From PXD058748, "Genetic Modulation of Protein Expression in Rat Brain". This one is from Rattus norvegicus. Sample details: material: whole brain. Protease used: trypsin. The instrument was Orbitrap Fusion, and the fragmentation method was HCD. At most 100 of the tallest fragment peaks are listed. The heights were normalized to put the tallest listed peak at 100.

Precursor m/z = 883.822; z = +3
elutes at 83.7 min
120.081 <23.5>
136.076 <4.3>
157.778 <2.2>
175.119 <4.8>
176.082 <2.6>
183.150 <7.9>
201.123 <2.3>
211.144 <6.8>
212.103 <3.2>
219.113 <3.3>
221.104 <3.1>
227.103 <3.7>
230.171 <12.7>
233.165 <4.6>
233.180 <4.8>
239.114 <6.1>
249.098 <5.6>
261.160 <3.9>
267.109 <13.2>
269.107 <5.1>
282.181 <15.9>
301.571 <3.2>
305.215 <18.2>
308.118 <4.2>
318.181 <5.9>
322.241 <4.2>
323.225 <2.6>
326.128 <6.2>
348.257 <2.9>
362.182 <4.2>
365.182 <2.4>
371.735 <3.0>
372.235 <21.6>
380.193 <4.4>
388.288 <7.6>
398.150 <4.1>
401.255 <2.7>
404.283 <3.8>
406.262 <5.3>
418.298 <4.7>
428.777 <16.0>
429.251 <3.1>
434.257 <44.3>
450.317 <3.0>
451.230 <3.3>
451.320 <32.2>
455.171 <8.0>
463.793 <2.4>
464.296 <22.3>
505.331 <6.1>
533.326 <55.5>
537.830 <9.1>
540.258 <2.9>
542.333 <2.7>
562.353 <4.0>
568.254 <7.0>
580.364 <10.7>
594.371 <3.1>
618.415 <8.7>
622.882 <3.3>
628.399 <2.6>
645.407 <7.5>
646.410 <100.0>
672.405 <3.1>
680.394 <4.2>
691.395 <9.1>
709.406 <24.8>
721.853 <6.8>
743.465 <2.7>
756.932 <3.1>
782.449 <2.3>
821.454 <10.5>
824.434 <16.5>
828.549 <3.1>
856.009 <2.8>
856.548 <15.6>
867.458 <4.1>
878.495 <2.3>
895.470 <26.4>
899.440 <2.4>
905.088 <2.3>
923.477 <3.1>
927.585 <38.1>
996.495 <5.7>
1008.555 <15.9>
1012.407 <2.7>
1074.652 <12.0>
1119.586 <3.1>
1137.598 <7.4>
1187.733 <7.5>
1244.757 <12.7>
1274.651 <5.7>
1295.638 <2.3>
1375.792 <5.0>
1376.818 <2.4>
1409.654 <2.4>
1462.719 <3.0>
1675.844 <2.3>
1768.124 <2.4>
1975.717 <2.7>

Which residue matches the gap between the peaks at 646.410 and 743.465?
Difference 97.055, in line with proline (P) (residue mass 97.053).

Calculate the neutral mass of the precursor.
Evaluating 3 × (m/z − 1.00728) gives 2648.444 Da.

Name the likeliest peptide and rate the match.
- [+304.2071]-EVLPLAFLGMHEIADEEK[+304.2071] (confidence 0.99)

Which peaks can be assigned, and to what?
b3+ at 646.410, b2+ at 533.326, b1+ at 434.257, b6+ at 927.585, y1+ at 451.320, y5+ at 895.470, y3+ at 709.406, imm F at 120.081, tag ion at 305.215, y4+ at 824.434, y6+ at 1008.555, int(PLA) at 282.181, b5+ at 856.548, int(HE) at 267.109, b9+ at 1244.757, b7+ at 1074.652, y2+ at 580.364, b12++ at 821.454, y3-H2O+ at 691.395, a3+ at 618.415, int(GMHE) at 455.171, int(LP-CO) at 183.150, b8+ at 1187.733, y7+ at 1137.598, int(LP) at 211.144, int(GMH) at 326.128, a2+ at 505.331, int(HE-CO) at 239.114, int(FLG) at 318.181, y8+ at 1274.651, int(HE-H2O) at 249.098, a1+ at 406.262, int(MH) at 269.107, b10+ at 1375.792, int(FL-CO) at 233.165, int(HEI) at 380.193, int(HEI-H2O) at 362.182, int(MHE) at 398.150, y2-H2O+ at 562.353, int(FL) at 261.160, int(AF) at 219.113, int(HEIA) at 451.230, int(PLAF) at 429.251, b11++ at 756.932, a5+ at 828.549, y7-H2O+ at 1119.586, y10+ at 1462.719, b4+ at 743.465, int(PLAFL) at 542.333, b3-H2O+ at 628.399

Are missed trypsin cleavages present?
Count: 0.